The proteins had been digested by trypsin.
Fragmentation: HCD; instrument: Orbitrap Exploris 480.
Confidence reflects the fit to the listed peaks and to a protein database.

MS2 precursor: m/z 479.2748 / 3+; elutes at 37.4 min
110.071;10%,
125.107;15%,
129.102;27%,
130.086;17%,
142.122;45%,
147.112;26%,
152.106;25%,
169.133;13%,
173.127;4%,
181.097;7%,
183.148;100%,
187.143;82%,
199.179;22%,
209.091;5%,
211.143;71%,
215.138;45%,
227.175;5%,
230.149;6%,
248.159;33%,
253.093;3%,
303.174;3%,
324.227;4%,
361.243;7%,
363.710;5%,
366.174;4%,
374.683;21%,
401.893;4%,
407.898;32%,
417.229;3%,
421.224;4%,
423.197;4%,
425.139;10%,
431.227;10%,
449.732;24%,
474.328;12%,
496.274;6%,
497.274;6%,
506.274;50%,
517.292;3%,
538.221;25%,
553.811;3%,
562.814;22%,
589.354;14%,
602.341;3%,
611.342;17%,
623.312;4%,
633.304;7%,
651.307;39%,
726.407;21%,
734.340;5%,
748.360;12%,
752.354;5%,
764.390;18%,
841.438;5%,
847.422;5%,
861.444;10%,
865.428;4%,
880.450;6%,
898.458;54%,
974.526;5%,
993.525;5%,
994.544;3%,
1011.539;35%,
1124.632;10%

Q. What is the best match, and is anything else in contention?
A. LTPLIGDHDLLTK [secure, 99%]

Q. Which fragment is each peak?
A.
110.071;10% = immonium H,
125.107;15% = n/a,
129.102;27% = y1-H2O,
130.086;17% = y1-NH3,
142.122;45% = n/a,
147.112;26% = y1,
152.106;25% = n/a,
169.133;13% = n/a,
173.127;4% = n/a,
181.097;7% = n/a,
183.148;100% = int(PL-CO),
187.143;82% = a2,
199.179;22% = int(LI-CO),
209.091;5% = n/a,
211.143;71% = int(PL),
215.138;45% = b2,
227.175;5% = int(LI),
230.149;6% = y2-H2O,
248.159;33% = y2,
253.093;3% = int(DH),
303.174;3% = n/a,
324.227;4% = int(PLI),
361.243;7% = y3,
363.710;5% = y6++,
366.174;4% = int(HDL),
374.683;21% = n/a,
401.893;4% = n/a,
407.898;32% = y11+++,
417.229;3% = n/a,
421.224;4% = y7++,
423.197;4% = int(IGDH),
425.139;10% = int(GDHD),
431.227;10% = n/a,
449.732;24% = y8++,
474.328;12% = y4,
496.274;6% = int(PLIGD),
497.274;6% = y9-H2O++,
506.274;50% = y9++,
517.292;3% = n/a,
538.221;25% = n/a,
553.811;3% = y10-H2O++,
562.814;22% = y10++,
589.354;14% = y5,
602.341;3% = y11-H2O++,
611.342;17% = y11++,
623.312;4% = n/a,
633.304;7% = n/a,
651.307;39% = n/a,
726.407;21% = y6,
734.340;5% = n/a,
748.360;12% = n/a,
752.354;5% = n/a,
764.390;18% = n/a,
841.438;5% = y7,
847.422;5% = n/a,
861.444;10% = n/a,
865.428;4% = n/a,
880.450;6% = y8-H2O,
898.458;54% = y8,
974.526;5% = n/a,
993.525;5% = y9-H2O,
994.544;3% = n/a,
1011.539;35% = y9,
1124.632;10% = y10